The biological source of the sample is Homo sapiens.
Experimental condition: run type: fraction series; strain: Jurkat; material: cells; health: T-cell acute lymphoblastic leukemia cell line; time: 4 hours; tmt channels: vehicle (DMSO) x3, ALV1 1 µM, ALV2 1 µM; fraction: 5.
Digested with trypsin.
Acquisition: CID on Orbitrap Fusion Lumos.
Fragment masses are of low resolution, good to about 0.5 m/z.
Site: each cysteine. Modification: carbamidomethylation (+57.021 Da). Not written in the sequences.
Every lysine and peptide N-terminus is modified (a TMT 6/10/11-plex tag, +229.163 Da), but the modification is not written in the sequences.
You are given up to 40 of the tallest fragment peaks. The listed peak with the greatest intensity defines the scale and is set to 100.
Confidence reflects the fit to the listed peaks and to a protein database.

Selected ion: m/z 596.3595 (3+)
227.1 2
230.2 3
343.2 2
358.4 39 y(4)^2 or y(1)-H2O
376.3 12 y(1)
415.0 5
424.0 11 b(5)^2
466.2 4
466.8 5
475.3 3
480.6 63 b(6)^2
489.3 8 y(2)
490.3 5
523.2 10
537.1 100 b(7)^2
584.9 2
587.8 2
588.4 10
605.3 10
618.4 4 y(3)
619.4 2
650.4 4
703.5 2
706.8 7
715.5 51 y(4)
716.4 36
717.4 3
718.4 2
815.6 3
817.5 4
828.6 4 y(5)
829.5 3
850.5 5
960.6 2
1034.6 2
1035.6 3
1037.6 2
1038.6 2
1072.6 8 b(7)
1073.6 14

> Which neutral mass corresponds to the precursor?
Evaluating 3 × (m/z − 1.00728) gives 1786.057 Da.

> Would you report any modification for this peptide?
Negative.

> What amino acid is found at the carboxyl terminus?
Lysine [K].

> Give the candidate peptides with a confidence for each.
FHGQFLLPELK, 0.99

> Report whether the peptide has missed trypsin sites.
No, none.

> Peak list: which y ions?
y1, y2, y3, y4 and y5.

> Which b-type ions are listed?
b5, b6 and b7.

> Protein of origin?
FYVE, RhoGEF and PH domain-containing protein 3 (FGD3, Q5JSP0), residues 210 to 220.